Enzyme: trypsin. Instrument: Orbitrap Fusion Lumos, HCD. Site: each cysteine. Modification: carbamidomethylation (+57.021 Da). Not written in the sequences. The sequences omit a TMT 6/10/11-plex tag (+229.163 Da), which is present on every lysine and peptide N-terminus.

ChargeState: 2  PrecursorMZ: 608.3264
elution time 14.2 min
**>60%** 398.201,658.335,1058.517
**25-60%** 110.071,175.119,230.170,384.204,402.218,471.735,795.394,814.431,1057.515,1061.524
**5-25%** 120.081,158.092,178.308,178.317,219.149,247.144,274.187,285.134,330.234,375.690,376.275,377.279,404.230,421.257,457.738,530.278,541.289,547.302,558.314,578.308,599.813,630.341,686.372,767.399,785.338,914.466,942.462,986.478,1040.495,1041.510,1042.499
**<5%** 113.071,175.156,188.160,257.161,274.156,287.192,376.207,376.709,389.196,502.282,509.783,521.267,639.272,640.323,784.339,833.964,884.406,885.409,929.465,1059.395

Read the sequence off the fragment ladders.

The neutral mass is 1214.638 Da for the 2+ precursor at m/z 608.3264.

Start at 19.018 (water plus a proton) and follow the y series from the C-terminus:
y1 175.119: +156.101 = R
y2 274.187: +99.068 = V
y3 421.257: +147.070 = F
y4 558.314: +137.057 = H
y5 686.372: +128.058 = Q
y6 814.431: +128.059 = Q
y7 929.465: +115.034 = D
Whole peptide (MH+) minus the last y ion: 286.18 = G with the terminal +229.16

The b series goes from the N-terminus, and its starting value is a proton (1.007):
b1 287.192: +286.185 = G with the terminal +229.16
b2 402.218: +115.026 = D
b3 530.278: +128.060 = Q
b4 658.335: +128.057 = Q
b5 795.394: +137.059 = H
b6 942.462: +147.068 = F
Final b -> MH+ less water: 255.17 = a gap that could be R + V

Calculated mass 1214.636 Da; matched peptide GDQQHFVR.

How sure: 99%
Assigned peaks: Imm-H at 110.071; Imm-F at 120.081; y1-NH3+ at 158.092; y1+ at 175.119; FV-CO internal at 219.149; intact tag at 230.170; FV internal at 247.144; y2-NH3+ at 257.161; y2+ at 274.187; HF internal at 285.134; b1+ at 287.192; b2-H2O+ at 384.204; b5-H2O++ at 389.196; b5++ at 398.201; b2+ at 402.218; y3-NH3+ at 404.230; y3+ at 421.257; b6++ at 471.735; a3+ at 502.282; b7++ at 521.267; b3+ at 530.278; y4-NH3+ at 541.289; y4+ at 558.314; precursor-NH3++ at 599.813; a4+ at 630.341; b4-H2O+ at 640.323; b4+ at 658.335; y5+ at 686.372; a5+ at 767.399; b5+ at 795.394; y6+ at 814.431; a6+ at 914.466; y7+ at 929.465; b6+ at 942.462